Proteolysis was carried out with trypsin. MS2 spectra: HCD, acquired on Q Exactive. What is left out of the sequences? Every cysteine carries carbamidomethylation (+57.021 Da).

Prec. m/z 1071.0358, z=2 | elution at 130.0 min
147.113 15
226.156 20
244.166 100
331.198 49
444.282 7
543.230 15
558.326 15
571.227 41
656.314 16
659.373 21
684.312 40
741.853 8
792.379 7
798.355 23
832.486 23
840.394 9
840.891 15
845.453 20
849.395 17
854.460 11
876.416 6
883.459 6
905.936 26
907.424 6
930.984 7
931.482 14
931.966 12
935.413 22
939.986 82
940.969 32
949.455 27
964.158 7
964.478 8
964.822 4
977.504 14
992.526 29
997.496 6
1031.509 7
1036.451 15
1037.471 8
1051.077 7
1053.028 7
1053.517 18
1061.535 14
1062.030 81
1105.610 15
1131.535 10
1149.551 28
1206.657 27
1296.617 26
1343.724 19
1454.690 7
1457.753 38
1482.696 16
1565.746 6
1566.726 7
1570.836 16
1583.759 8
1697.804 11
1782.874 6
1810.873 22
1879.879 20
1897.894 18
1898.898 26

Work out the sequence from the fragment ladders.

The precursor at m/z 1071.0358, charge 2+, has a neutral mass of 2140.057 Da.

Here is the y series, read from the C-terminus and starting from water plus a proton (19.018):
y1 147.113: +128.095 = K
y2 244.166: +97.053 = P
y3 331.198: +87.032 = S
y4 444.282: +113.084 = L/I
y5 558.326: +114.044 = N
y6 659.373: +101.047 = T
y7 845.453: +186.080 = W
y8 992.526: +147.073 = F
y9 1105.610: +113.084 = L/I
y10 1206.657: +101.047 = T
y11 1343.724: +137.067 = H
y12 1457.753: +114.029 = N
y13 1570.836: +113.083 = L/I
MH+ exceeds the last y ion by 570.23, corresponding to an unassigned stretch

b ions: N-terminus first, starting mass one proton (1.007):
b(n) 571.227: +570.220 = an unassigned stretch
b(n) 684.312: +113.085 = L/I
b(n) 798.355: +114.043 = N
b(n) 935.413: +137.058 = H
b(n) 1036.451: +101.038 = T
b(n) 1149.551: +113.100 = L/I
b(n) 1296.617: +147.066 = F
b(n) 1482.696: +186.079 = W
b(n) 1583.759: +101.063 = T
b(n) 1697.804: +114.045 = N
b(n) 1810.873: +113.069 = L/I
b(n) 1897.894: +87.021 = S
From the final b ion to the full peptide (MH+, water subtracted): 225.16 = a gap that may be K + P (this step gives no order)

Reading, N- to C-terminus: [570.220 Da]LNHTLFWTNLSPK (unresolved stretches are given as masses). L stands for leucine or isoleucine, which have the same mass.

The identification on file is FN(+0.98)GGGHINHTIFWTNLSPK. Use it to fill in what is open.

The gap of 570.220 is FN(+0.98)GGGH, calculated 570.219.
Total: 2140.049 Da calculated, 2140.057 Da from the precursor.

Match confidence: secure, 99%
Fragment matches:
* 147.113 = y1
* 226.156 = y2-H2O
* 244.166 = y2
* 331.198 = y3
* 444.282 = y4
* 543.230 = a6
* 558.326 = y5
* 571.227 = b6
* 656.314 = a7
* 659.373 = y6
* 684.312 = b7
* 741.853 = b13++
* 792.379 = b14++
* 798.355 = b8
* 840.394 = b15-H2O++
* 840.891 = b15-NH3++
* 845.453 = y7
* 849.395 = b15++
* 854.460 = y14++
* 905.936 = b16++
* 907.424 = a9
* 930.984 = y17-H2O++
* 931.482 = y17-NH3++
* 935.413 = b9
* 939.986 = y17++
* 949.455 = b17++
* 992.526 = y8
* 997.496 = y18++
* 1036.451 = b10
* 1062.030 = precursor-H2O++
* 1105.610 = y9
* 1131.535 = b11-H2O
* 1149.551 = b11
* 1206.657 = y10
* 1296.617 = b12
* 1343.724 = y11
* 1457.753 = y12
* 1482.696 = b13
* 1565.746 = b14-H2O
* 1566.726 = b14-NH3
* 1570.836 = y13
* 1583.759 = b14
* 1697.804 = b15
* 1782.874 = a16
* 1810.873 = b16
* 1879.879 = b17-H2O
* 1897.894 = b17
* 1898.898 = b17 M+1